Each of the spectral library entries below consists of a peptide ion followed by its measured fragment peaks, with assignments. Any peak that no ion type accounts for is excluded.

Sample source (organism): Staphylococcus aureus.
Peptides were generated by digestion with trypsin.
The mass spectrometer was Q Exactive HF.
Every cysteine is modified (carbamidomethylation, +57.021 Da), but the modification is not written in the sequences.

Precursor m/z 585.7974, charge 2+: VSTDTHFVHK
84.081=68% imm. K-NH3
110.072=100% imm. H
120.081=26% imm. F
129.102=81% y1-H2O
130.086=36% y1-NH3
147.113=66% y1
159.113=37% a2
187.108=23% b2
266.162=29% y2-H2O
284.172=28% y2
383.240=11% y3
384.203=15% internal-HFV
386.182=12% internal-THF
501.210=11% internal-DTHF
530.309=19% y4
667.368=12% y5
768.416=12% y6
788.357=18% b7
Posterior probability: 99%

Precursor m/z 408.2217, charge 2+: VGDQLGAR
72.081=100% imm. V
84.045=4% imm. Q-NH3
86.097=22% imm. L/I
88.040=3% imm. D
101.071=6% imm. Q
112.087=2% imm. R-NH3
129.066=2% internal-GA
129.103=43% a2
157.097=12% b2
158.093=6% y1-NH3
173.056=2% internal-GD
175.119=22% y1
244.093=4% internal-DQ
244.129=2% a3
246.156=7% y2
272.125=3% b3
286.151=4% y3-NH3
301.115=5% internal-GDQ
303.178=16% y3
416.262=12% y4
527.293=5% y5-NH3
544.320=10% y5
659.346=2% y6
716.368=7% y7
Posterior probability: 99%

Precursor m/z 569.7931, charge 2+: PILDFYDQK
84.045=10% imm. Q-NH3
84.081=20% imm. K-NH3
86.097=100% imm. L/I
101.072=8% imm. Q
120.081=66% imm. F
129.102=30% y1-H2O
130.087=12% y1-NH3
136.076=30% imm. Y
147.113=14% y1
183.149=81% a2
201.124=15% internal-LD-CO
211.144=30% b2
229.118=10% internal-LD
235.108=10% internal-DF-CO
244.093=16% internal-DQ
257.161=13% y2-H2O
258.145=28% y2-NH3
263.103=7% internal-DF
275.171=11% y2
324.228=6% b3
376.186=6% internal-LDF
390.198=7% y3
426.165=5% internal-DFY
439.256=5% b4
700.329=5% y5
Posterior probability: 99%

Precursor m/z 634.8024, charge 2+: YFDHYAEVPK
101.108=7% imm. K
102.055=39% imm. E
110.072=59% imm. H
120.081=30% imm. F
129.102=56% y1-H2O
130.086=23% y1-NH3
136.076=75% imm. Y
147.113=57% y1
226.155=27% y2-H2O
244.166=100% y2
283.144=25% a2
343.234=7% y3
364.150=11% internal-YAE
400.161=10% internal-FDH
416.157=14% internal-DHY
487.193=7% internal-DHYA
501.209=9% internal-HYAE
535.230=18% a4
563.225=19% b4
698.293=14% a5
726.287=16% b5
797.325=16% b6
926.368=21% b7
Posterior probability: 99%